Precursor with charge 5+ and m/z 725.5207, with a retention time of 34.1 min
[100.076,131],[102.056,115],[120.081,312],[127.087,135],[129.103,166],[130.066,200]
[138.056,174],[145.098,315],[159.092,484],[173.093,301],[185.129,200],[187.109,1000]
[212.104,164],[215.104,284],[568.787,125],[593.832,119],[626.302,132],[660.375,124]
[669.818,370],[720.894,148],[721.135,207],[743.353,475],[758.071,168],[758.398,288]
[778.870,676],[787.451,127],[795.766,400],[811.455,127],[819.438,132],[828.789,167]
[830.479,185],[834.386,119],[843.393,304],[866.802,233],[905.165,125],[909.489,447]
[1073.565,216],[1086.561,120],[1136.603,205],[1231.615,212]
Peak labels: {"y10++": 568.79, "y11++": 626.30, "y12++": 669.82, "y13++": 743.35, "y14++": 778.87, "y15++": 843.39, "b2": 215.10, "y1-H2O": 129.10, "y15-H2O++": 834.39, "a2": 187.11, "internal-IA": 185.13, "immonium E": 102.06, "immonium F": 120.08, "immonium W": 159.09}
Leading candidate: DVDGSNFDENKWNSGSWEAFSDGMHSIAQQHK
Confidence: fairly confident, 90%
Mods: none | Molecular formula: C155H219N45O55S | Precursor mass error: +6.3 ppm | Cleavages seen: 7 of 31 | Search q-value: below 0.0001 | Taxon: Nitratidesulfovibrio vulgaris | Precursor neutral mass: 3622.567 Da | Residues whose order the peaks leave open: D1-V2, D3-W17, G23-K32

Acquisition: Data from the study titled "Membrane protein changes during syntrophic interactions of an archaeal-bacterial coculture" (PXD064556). Organisms in this study: Nitratidesulfovibrio vulgaris str. Hildenborough and Methanococcus maripaludis S2. Recorded for this sample: material: whole cells; medium: CCMA medium, anaerobic, 37 °C; time: stationary phase. Proteolysis: trypsin. For these measurements the instrument was Orbitrap Exploris 480 and fragmentation was done by HCD.